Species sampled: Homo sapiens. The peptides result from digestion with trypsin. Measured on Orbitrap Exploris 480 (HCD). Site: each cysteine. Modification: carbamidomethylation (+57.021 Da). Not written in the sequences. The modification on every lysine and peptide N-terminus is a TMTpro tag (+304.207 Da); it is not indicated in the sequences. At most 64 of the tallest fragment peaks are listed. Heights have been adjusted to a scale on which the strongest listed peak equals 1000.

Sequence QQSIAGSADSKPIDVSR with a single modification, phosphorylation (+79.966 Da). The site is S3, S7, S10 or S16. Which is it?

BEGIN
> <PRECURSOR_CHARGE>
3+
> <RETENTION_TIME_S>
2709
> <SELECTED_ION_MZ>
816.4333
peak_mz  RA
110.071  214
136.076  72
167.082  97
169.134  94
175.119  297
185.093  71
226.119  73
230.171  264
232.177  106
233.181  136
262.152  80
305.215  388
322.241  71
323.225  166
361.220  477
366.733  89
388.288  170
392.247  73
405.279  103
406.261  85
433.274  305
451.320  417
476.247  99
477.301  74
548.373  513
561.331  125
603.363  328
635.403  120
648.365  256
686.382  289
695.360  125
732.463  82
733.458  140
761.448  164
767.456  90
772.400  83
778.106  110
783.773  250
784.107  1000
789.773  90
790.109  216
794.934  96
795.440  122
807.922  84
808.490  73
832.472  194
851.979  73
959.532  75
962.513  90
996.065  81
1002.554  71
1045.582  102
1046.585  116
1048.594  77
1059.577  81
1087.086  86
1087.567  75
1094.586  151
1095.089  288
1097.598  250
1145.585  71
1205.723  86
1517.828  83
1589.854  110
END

It sits on S7: QQSIAGS(ph)ADSKPIDVSR. Evidence: y8^2+ at 603.363 and y8 at 1205.723. Fits S7. Does not fit S10. b3 at 648.365 and b4 at 761.448 can be matched with the modification on S7, but not with it on S3. The fragment evidence, y3 at 361.220, y8^2+ at 603.363 and y6 at 686.382, agrees with S7 but not with S16.

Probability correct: 99%
Fragment annotation:
- 361.22: y3
- 305.22: intact tag
- 603.36: y8^2+
- 433.27: b1
- 175.12: y1
- 686.38: y6
- 648.37: b3
- 783.77: precursor-H3PO4^3+
- 761.45: b4
- 733.46: a4
- 561.33: b2
- 795.44: y13-H3PO4^2+ iso1
- 405.28: a1
- 476.25: y4
- 794.93: y13-H3PO4^2+
- 1205.72: y8
- 1517.83: y12-H3PO4
- 262.15: y2